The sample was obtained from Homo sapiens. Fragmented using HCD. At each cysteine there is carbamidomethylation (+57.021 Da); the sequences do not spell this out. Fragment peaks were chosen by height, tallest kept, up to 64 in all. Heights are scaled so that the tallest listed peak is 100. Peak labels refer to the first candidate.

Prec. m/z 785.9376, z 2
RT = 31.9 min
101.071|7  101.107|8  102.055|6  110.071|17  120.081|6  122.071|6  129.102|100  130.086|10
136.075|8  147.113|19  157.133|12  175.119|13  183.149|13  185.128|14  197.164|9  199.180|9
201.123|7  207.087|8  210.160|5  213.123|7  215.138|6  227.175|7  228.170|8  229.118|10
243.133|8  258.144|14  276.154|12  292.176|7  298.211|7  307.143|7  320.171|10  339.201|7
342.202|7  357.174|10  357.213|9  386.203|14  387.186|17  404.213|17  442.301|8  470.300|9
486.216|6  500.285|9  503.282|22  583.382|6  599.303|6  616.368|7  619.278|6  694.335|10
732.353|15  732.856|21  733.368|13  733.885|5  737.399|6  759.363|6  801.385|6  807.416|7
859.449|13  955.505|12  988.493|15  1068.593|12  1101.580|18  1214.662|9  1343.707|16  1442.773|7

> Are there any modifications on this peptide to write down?
Modifications to report: none.

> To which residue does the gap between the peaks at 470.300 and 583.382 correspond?
The step is 113.082; leucine or isoleucine (L/I) has residue mass 113.084 and matches it.

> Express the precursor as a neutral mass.
That works out to 1569.861 Da: (m/z − 1.00728) × 2.

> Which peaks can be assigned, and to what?
147.113 = y1 +K, 276.154 = y2 +E, 404.213 = y3 +Q, 503.282 = y4 +V, 616.368 = y5 +I, 859.449 = y7 +NE, 988.493 = y8 +E, 1101.580 = y9 +L, 1214.662 = y10 +I, 1343.707 = y11 +E, 1442.773 = y12 +V, 228.170 = b2 +KV, 357.213 = b3 +E, 470.300 = b4 +I, 583.382 = b5 +L, 955.505 = b8 +ENE, 1068.593 = b9 +I, 129.102 = y1-18, 130.086 = y1-17, 258.144 = y2-18, 386.203 = y3-18, 387.186 = y3-17, 210.160 = b2-18, 339.201 = b3-18, 101.107 = a1, 442.301 = a4, 342.202 = int. VEI, 357.174 = int. LEN, 486.216 = int. LENE, 101.071 = Q immonium, 102.055 = E immonium

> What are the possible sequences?
KVEILENEIVQEK, high